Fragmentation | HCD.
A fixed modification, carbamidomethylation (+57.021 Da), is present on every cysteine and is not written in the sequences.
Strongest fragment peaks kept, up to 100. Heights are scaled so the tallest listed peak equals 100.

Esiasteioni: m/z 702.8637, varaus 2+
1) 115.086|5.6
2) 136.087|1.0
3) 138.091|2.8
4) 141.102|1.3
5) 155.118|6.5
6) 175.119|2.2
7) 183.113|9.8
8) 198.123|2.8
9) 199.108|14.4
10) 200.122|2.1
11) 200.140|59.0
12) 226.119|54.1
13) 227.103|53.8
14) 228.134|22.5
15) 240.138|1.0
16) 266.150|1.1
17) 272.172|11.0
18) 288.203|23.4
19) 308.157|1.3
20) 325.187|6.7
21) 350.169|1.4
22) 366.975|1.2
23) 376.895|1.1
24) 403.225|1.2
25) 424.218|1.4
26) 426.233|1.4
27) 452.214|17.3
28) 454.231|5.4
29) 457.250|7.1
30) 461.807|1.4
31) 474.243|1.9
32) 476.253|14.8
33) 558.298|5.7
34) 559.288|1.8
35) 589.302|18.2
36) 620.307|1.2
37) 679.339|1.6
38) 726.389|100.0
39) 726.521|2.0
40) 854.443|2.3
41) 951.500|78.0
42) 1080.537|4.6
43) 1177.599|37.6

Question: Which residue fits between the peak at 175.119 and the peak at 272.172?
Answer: The gap equals 97.053 and corresponds to proline (P), which has a residue mass of 97.053.

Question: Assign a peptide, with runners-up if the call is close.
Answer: NLPEPQPATGQPR, 99%

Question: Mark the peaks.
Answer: y(1) = 175.119, internal-PQ-28 = 198.123, internal-PE-28 = 199.108, a(2) = 200.140, internal-PQ = 226.119, internal-PE = 227.103, b(2) = 228.134, y(2) = 272.172, b(3)-17 = 308.157, b(3) = 325.187, a(4) = 426.233, internal-PEPQ = 452.214, b(4) = 454.231, y(4) = 457.250, y(9)^2 = 476.253, y(5) = 558.298, y(11)^2 = 589.302, internal-PEPQPA = 620.307, b(6) = 679.339, y(7) = 726.389, y(8) = 854.443, y(9) = 951.500, y(10) = 1080.537, y(11) = 1177.599

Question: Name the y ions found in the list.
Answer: y1, y2, y4, y5, y7, y8, y9, y10 and y11.